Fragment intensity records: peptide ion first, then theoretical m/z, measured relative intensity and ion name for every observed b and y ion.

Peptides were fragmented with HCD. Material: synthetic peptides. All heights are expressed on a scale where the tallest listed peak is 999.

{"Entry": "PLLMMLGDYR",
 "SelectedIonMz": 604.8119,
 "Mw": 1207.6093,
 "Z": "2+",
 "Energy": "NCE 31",
 "mz": [175.119, 211.144, 324.228, 338.182, 453.209, 455.269, 499.744, 623.315, 754.355, 885.396, 998.480, 1111.564],
 "intensity": [478, 530, 287, 999, 159, 179, 103, 211, 154, 739, 793, 236],
 "assignment": ["y1", "b2", "b3", "y2", "y3", "b4", "y8(2+)", "y5", "y6", "y7", "y8", "y9"]}

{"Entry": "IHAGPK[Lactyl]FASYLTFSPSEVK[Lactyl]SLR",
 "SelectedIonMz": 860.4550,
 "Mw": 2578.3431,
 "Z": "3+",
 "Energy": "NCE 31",
 "mz": [175.119, 251.150, 288.203, 322.187, 338.692, 375.235, 412.227, 476.262, 491.261, 494.277, 575.351, 611.327, 674.420, 676.378, 803.462, 823.446, 843.441, 845.435, 890.494, 894.483, 981.515, 987.547, 1074.579, 1129.589, 1144.579, 1146.581, 1221.647, 1257.663, 1322.695, 1685.875],
 "intensity": [568, 52, 146, 47, 67, 110, 83, 72, 60, 601, 125, 24, 193, 133, 15, 153, 16, 17, 383, 94, 117, 968, 999, 233, 82, 16, 201, 235, 474, 42],
 "assignment": ["y1", "b2", "y2", "b3", "b6(2+)", "y3", "b7(2+)", "b5", "b9(2+)", "y8(2+)", "y4", "y10(2+)", "y5", "b6", "y6", "b7", "y14(2+)", "b15(2+)", "y7", "b8", "b9", "y8", "y9", "y19(2+)", "b10", "b20(2+)", "y10", "b11", "y11", "y14"]}

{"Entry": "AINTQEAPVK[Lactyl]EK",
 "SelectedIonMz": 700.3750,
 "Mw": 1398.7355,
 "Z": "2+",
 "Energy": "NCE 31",
 "mz": [147.113, 185.128, 276.155, 299.171, 372.219, 400.219, 476.271, 528.278, 551.293, 575.340, 608.314, 672.393, 728.357, 743.430, 872.472, 1000.531, 1101.579, 1215.622],
 "intensity": [999, 359, 133, 194, 207, 110, 219, 94, 35, 22, 4, 733, 11, 385, 410, 209, 148, 98],
 "assignment": ["y1", "b2", "y2", "b3", "y6(2+)", "b4", "y3", "b5", "y9(2+)", "y4", "y10(2+)", "y5", "b7", "y6", "y7", "y8", "y9", "y10"]}

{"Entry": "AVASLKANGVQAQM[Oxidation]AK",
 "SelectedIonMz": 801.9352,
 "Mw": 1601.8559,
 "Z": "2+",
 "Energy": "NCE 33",
 "mz": [147.113, 171.113, 218.150, 242.150, 329.182, 564.281, 962.472, 1033.510],
 "intensity": [662, 203, 244, 686, 999, 751, 544, 617],
 "assignment": ["y1", "b2", "y2", "b3", "b4", "y5", "y9", "y10"]}

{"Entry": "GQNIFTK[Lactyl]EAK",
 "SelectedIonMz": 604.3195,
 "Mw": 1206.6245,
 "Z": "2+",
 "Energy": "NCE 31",
 "mz": [147.113, 186.087, 218.150, 300.130, 324.682, 347.193, 431.227, 454.758, 495.748, 531.267, 547.309, 560.283, 648.356, 795.425, 861.446, 990.489, 1022.552],
 "intensity": [403, 730, 321, 456, 4, 123, 129, 30, 6, 25, 126, 74, 295, 999, 12, 2, 367],
 "assignment": ["y1", "b2", "y2", "b3", "y5(2+)", "y3", "b7(2+)", "y7(2+)", "b8(2+)", "b9(2+)", "y4", "b5", "y5", "y6", "b7", "b8", "y8"]}

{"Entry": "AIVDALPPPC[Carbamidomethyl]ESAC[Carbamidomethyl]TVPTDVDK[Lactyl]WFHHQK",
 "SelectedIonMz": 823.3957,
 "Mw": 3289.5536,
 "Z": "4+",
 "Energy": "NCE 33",
 "mz": [147.113, 185.128, 275.171, 284.197, 399.224, 412.230, 470.261, 537.263, 541.780, 549.289, 583.345, 599.294, 648.828, 680.398, 696.358, 706.341, 756.865, 777.451, 805.392, 854.926, 871.062, 882.437, 903.413, 905.450, 1082.553, 1197.580, 1209.036, 1257.562, 1296.648, 1306.089, 1321.646, 1411.675, 1512.723, 1609.776, 1708.844],
 "intensity": [54, 343, 61, 55, 185, 212, 437, 36, 67, 163, 180, 29, 69, 46, 163, 64, 66, 16, 999, 118, 16, 173, 85, 62, 142, 156, 21, 17, 78, 23, 16, 111, 64, 461, 20],
 "assignment": ["y1", "b2", "y2", "b3", "b4", "y3", "b5", "y12(3+)", "y7(2+)", "y4", "b6", "y8(2+)", "y9(2+)", "b7", "y5", "y10(2+)", "y11(2+)", "b8", "y12(2+)", "y13(2+)", "y21(3+)", "y6", "y22(3+)", "y14(2+)", "y7", "y8", "y19(2+)", "y20(2+)", "y9", "y21(2+)", "b13", "y10", "y11", "y12", "y13"]}

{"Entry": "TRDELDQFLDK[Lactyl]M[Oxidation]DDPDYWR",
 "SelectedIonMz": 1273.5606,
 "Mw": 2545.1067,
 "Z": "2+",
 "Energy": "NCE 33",
 "mz": [175.119, 524.262, 730.337, 736.341, 1233.575],
 "intensity": [145, 346, 221, 999, 145],
 "assignment": ["y1", "y3", "b6", "y5", "b10"]}

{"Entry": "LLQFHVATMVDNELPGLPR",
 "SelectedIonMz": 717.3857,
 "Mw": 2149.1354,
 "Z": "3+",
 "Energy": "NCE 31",
 "mz": [175.119, 227.175, 270.169, 272.172, 355.234, 391.232, 405.237, 442.277, 502.302, 521.281, 539.330, 570.815, 639.361, 652.414, 685.350, 738.430, 749.872, 781.457, 806.414, 809.467, 883.451, 895.500, 910.515, 1010.527, 1041.555, 1109.595, 1140.623, 1255.650, 1341.683, 1369.693, 1498.736],
 "intensity": [531, 67, 267, 260, 130, 37, 14, 203, 26, 22, 999, 3, 104, 207, 15, 129, 61, 110, 25, 50, 14, 49, 64, 91, 58, 23, 67, 66, 13, 7, 40],
 "assignment": ["y1", "b2", "y5(2+)", "y2", "b3", "y7(2+)", "b7(2+)", "y4", "b4", "b9(2+)", "y5", "b10(2+)", "b5", "y6", "b12(2+)", "b6", "b13(2+)", "y7", "b14(2+)", "b7", "b16(2+)", "y8", "b8", "y9", "b9", "y10", "b10", "b11", "y12", "b12", "b13"]}

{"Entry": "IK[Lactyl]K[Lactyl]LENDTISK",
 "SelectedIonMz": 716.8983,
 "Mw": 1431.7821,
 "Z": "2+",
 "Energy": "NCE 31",
 "mz": [147.113, 234.145, 314.207, 347.229, 448.277, 514.324, 560.298, 563.304, 600.330, 627.408, 660.356, 677.346, 756.450, 806.389, 919.473, 985.520, 1086.568, 1119.589, 1199.652, 1319.705],
 "intensity": [206, 511, 999, 70, 197, 578, 97, 55, 34, 64, 420, 201, 48, 373, 781, 42, 20, 909, 15, 64],
 "assignment": ["y1", "y2", "b2", "y3", "y4", "b3", "y9(2+)", "y5", "b9(2+)", "b4", "y10(2+)", "y6", "b5", "y7", "y8", "b7", "b8", "y9", "b9", "y10"]}

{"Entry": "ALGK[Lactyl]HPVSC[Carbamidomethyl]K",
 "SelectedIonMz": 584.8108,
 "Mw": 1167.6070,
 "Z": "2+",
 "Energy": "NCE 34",
 "mz": [147.113, 185.128, 242.150, 442.266, 579.325, 775.446, 862.478, 984.493],
 "intensity": [439, 999, 160, 265, 906, 289, 195, 171],
 "assignment": ["y1", "b2", "b3", "b4", "b5", "b7", "b8", "y8"]}

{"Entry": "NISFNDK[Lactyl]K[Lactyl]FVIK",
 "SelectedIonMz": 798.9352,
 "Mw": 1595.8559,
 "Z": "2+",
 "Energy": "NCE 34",
 "mz": [147.113, 228.134, 260.197, 315.166, 359.265, 506.334, 568.322, 706.450, 906.566, 1021.593, 1135.636, 1282.704, 1369.736],
 "intensity": [439, 732, 396, 257, 166, 431, 34, 412, 361, 304, 583, 357, 999],
 "assignment": ["y1", "b2", "y2", "b3", "y3", "y4", "y8(2+)", "y5", "y6", "y7", "y8", "y9", "y10"]}

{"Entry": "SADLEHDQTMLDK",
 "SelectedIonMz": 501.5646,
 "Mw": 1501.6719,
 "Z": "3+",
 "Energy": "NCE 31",
 "mz": [147.113, 159.076, 262.140, 304.160, 375.224, 387.187, 494.232, 506.264, 516.230, 558.753, 607.312, 621.277, 672.809, 708.327, 735.371, 768.316, 850.398, 896.374, 987.456, 1116.499, 1128.463],
 "intensity": [980, 963, 386, 999, 298, 42, 266, 308, 15, 151, 126, 18, 863, 79, 59, 39, 239, 10, 217, 51, 11],
 "assignment": ["y1", "b2", "y2", "y5(2+)", "y3", "b4", "y8(2+)", "y4", "b5", "y9(2+)", "y5", "b11(2+)", "y11(2+)", "y12(2+)", "y6", "b7", "y7", "b8", "y8", "y9", "b10"]}

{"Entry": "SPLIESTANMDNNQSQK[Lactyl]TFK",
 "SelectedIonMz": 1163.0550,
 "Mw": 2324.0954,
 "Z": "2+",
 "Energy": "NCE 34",
 "mz": [147.113, 185.092, 294.181, 298.176, 395.229, 411.260, 540.303, 595.345, 810.436, 1052.537, 1166.580, 1281.607, 1412.647, 1526.690, 1597.728, 1785.807],
 "intensity": [208, 358, 118, 999, 190, 203, 233, 313, 368, 200, 173, 185, 149, 223, 206, 148],
 "assignment": ["y1", "b2", "y2", "b3", "y3", "b4", "b5", "y4", "y6", "y8", "y9", "y10", "y11", "y12", "y13", "y15"]}

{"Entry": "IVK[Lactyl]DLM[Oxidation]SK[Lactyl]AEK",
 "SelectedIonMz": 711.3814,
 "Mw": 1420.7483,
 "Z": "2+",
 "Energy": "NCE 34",
 "mz": [147.113, 213.160, 347.193, 413.276, 605.305, 634.341, 781.376, 894.460, 1009.487, 1146.608, 1209.603],
 "intensity": [638, 330, 202, 336, 549, 447, 270, 471, 800, 485, 999],
 "assignment": ["y1", "b2", "y3", "b3", "y9(2+)", "y5", "y6", "y7", "y8", "b9", "y9"]}